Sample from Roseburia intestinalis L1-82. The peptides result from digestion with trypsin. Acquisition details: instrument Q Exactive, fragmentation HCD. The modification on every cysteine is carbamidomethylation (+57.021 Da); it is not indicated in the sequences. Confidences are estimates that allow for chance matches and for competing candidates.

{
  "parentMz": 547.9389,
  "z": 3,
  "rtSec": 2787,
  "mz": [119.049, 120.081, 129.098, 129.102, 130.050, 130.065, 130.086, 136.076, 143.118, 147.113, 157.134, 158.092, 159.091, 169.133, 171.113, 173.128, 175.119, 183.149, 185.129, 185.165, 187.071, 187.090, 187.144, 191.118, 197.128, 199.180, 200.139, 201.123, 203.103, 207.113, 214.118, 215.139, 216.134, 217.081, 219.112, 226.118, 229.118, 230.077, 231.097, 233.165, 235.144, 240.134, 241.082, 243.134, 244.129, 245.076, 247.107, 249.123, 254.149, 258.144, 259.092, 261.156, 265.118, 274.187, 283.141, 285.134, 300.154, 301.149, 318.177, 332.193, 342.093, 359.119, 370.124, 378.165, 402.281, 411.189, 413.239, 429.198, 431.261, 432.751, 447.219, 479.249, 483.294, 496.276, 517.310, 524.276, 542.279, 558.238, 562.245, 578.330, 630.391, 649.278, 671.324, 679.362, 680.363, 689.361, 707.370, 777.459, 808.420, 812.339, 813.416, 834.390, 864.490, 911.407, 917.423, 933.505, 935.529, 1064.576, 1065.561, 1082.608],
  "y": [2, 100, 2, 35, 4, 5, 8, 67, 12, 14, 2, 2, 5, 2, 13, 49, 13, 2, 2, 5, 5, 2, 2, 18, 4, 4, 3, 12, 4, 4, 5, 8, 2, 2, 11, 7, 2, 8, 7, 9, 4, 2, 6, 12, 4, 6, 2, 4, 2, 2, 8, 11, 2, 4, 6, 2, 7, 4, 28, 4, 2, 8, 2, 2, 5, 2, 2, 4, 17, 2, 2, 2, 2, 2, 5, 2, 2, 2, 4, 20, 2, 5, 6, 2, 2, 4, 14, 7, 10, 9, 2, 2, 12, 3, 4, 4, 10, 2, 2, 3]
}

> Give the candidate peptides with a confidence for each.
LGLEEEYTEFLGNK
Probability: 0.99
Could also be: none found

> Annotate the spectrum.
120.081 (imm F) | 136.076 (imm Y) | 129.102 (y1-H2O+) | 318.177 (y3+) | 578.330 (y5+) | 431.261 (y4+) | 147.113 (y1+) | 707.370 (y6+) | 171.113 (b2+) | 143.118 (a2+) | 243.134 (LE internal) | 261.156 (y2+) | 808.420 (y7+) | 215.139 (LE-CO internal) | 259.092 (EE internal) | 130.086 (y1-NH3+) | 300.154 (GLE internal) | 231.097 (TE internal) | 671.324 (b6+) | 241.082 (EE-H2O internal) | 244.129 (y2-NH3+) | 689.361 (y6-H2O+) | 301.149 (y3-NH3+) | 917.423 (b8-H2O+) | 429.198 (GLEE internal) | 203.103 (TE-CO internal) | 247.107 (YT-H2O internal) | 378.165 (TEF internal) | 413.239 (b4+) | 216.134 (y4++) | 524.276 (b5-H2O+) | 265.118 (YT internal) | 834.390 (b7+) | 542.279 (b5+)

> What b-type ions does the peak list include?
b2, b4, b5, b6 and b7.

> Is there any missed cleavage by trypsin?
There are none.

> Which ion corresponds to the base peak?
m/z: 120.081 | Ion: imm F | Description: the immonium ion of phenylalanine